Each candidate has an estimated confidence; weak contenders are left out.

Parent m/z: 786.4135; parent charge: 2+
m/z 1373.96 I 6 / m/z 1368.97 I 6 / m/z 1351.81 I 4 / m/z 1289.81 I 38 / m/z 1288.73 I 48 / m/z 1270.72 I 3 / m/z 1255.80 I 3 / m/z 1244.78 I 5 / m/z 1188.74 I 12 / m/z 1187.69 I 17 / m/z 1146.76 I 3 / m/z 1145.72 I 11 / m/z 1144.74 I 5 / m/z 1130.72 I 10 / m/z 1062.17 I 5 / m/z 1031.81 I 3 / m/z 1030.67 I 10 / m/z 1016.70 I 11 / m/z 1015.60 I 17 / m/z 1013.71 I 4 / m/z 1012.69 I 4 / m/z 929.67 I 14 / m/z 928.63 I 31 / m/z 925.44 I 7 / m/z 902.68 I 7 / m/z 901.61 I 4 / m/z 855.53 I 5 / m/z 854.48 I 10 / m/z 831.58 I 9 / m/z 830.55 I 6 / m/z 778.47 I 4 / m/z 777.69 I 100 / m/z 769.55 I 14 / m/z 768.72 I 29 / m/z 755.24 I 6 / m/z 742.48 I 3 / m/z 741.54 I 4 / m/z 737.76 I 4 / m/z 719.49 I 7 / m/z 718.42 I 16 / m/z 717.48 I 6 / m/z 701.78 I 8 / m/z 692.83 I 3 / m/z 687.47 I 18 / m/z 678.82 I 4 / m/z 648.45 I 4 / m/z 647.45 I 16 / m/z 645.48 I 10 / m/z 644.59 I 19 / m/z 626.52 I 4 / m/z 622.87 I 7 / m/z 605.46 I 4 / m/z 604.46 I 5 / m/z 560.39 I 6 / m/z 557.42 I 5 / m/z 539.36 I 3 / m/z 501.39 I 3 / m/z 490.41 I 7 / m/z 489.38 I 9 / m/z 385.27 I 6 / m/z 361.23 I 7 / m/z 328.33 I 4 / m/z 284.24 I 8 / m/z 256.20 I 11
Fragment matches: 560.39 [y5], 647.45 [y6], 718.42 [y7], 831.58 [y8], 928.63 [y9], 1015.60 [y10], 1130.72 [y11], 1187.69 [y12], 1288.73 [y13], 284.24 [b2], 385.27 [b3], 557.42 [b5], 741.54 [b7], 854.48 [b8], 1012.69 [b10], 1255.80 [b12], 1270.72 [y13-H2O], 539.36 [b5-H2O], 626.52 [b6-H2O], 1351.81 [b13-NH3], 256.20 [a2], 777.69 [p-H2O++], 648.45 [y6 M+1], 719.49 [y7 M+1], 855.53 [b8 M+1], 929.67 [y9 M+1], 1016.70 [y10 M+1], 1188.74 [y12 M+1], 1289.81 [y13 M+1]
Possible sequences: {"(+57.02)-LLTGDSPLASNELGK": "long shot, 35%"}
Observed mass: 1570.812 Da

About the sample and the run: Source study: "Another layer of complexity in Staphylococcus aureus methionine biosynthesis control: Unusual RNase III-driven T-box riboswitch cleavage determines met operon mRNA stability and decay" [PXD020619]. Sample from Staphylococcus aureus subsp. aureus str. Newman. The sample: strain: Newman; material: cells; medium: chemically defined medium without methionine; treatment: methionine addition after methionine deprivation; dose: 10 mM methionine; time: 240 min after methionine addition; method: Orbitrap Elite, label-free. Digested with trypsin. MS2 fragmentation method: CID. Fragments were measured at unit resolution, so match them within 0.5 m/z.